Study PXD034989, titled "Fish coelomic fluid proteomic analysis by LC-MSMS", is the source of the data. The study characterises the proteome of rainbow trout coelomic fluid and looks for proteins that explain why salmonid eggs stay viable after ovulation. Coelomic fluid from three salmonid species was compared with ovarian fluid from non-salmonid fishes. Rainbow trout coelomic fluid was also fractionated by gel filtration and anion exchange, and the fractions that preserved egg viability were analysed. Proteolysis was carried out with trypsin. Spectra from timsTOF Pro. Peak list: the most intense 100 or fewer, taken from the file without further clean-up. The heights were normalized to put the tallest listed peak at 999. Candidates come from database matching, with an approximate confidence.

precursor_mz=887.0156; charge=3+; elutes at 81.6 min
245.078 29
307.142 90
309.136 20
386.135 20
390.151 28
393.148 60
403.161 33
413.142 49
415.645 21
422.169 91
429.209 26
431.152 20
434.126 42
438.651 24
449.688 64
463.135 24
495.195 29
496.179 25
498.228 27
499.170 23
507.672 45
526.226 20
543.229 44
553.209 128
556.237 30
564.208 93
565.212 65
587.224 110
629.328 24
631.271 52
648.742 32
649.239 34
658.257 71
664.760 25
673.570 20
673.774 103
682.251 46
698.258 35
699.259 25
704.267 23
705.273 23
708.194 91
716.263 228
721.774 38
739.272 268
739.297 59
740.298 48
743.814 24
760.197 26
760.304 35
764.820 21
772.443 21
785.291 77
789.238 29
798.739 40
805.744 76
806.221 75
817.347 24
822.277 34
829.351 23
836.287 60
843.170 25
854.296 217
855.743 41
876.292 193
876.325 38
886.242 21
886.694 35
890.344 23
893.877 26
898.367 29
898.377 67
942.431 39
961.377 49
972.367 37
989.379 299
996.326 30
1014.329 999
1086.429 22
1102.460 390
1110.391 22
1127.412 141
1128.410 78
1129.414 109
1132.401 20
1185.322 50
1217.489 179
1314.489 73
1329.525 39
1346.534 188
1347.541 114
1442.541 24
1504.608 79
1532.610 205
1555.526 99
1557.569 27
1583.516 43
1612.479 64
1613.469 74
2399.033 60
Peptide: C(cam)PNSQEC(cam)LLDEWIC(cam)DGEMDC(cam)K
Probability: 98%
Error: +3.2 ppm; Share of listed intensity explained: 66%; Bonds covered: 15 of 20; Stretches of unproven order: C1-Q5, C20-K21
Explained peaks: 245.078 is internal DE | 307.142 is y_2 | 403.161 is internal EC(cam)L | 413.142 is internal DEW-H2O | 422.169 is y_3 | 429.209 is internal EWI | 431.152 is internal DEW | 507.672 is y_8++ | 553.209 is y_4 | 556.237 is internal PNSQE | 564.208 is y_9++ | 587.224 is b_5 | 648.742 is y_10-NH3++ | 649.239 is y_10-NH3++ M+1 | 682.251 is y_5 | 698.258 is b_6-H2O | 699.259 is b_6-H2O M+1 | 716.263 is b_6 | 721.774 is y_11++ | 739.272 is y_6 | 836.287 is y_7-H2O | 854.296 is y_7 | 876.292 is b_7 | 961.377 is a_8 | 989.379 is b_8 | 996.326 is y_8-H2O | 1014.329 is y_8 | 1102.460 is b_9 | 1110.391 is y_9-NH3 | 1127.412 is y_9 | 1128.410 is y_9 M+1 | 1129.414 is y_9 M+2 | 1217.489 is b_10 | 1346.534 is b_11 | 1347.541 is b_11 M+1 | 1442.541 is y_11 | 1504.608 is a_12 | 1532.610 is b_12 | 1557.569 is y_12